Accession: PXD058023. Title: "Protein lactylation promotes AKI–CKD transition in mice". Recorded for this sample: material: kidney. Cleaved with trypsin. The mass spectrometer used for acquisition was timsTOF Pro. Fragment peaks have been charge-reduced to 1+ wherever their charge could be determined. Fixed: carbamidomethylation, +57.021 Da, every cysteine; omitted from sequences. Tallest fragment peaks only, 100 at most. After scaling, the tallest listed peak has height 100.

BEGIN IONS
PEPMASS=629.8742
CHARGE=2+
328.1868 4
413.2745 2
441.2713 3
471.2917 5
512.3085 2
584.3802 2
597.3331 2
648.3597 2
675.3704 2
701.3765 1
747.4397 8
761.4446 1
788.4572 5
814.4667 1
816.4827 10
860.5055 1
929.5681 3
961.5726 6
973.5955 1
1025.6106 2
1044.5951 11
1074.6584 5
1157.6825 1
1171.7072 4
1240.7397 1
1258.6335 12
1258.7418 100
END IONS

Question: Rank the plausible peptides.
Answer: SPIK[+86.0368]YIPQVK
Chance of being right: 90%

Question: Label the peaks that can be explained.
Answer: 471.29 (y4), 584.38 (y5), 747.44 (y6), 961.57 (y7), 1074.66 (y8), 1171.71 (y9), 512.31 (b4), 675.37 (b5), 788.46 (b6), 1258.74 (prec)